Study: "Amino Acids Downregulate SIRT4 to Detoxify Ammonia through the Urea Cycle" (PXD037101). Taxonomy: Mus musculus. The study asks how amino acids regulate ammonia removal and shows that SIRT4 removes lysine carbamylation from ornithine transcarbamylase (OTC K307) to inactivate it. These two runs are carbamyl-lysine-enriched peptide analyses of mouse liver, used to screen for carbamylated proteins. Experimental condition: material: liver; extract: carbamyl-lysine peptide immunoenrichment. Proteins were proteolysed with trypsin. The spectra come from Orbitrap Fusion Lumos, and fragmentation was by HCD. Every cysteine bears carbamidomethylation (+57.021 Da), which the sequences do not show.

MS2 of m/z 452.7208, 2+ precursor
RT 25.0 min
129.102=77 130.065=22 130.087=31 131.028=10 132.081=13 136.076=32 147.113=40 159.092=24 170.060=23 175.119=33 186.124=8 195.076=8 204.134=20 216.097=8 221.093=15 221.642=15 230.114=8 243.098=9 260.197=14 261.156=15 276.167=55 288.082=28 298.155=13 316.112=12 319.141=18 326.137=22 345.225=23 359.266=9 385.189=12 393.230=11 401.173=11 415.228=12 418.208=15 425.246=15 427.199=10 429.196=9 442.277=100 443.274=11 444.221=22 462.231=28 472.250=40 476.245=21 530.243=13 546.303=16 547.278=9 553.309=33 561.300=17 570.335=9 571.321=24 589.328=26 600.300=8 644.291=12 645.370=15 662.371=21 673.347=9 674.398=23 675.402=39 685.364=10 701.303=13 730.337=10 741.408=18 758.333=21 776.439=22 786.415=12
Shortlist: unassigned
Observed mass: 903.427 Da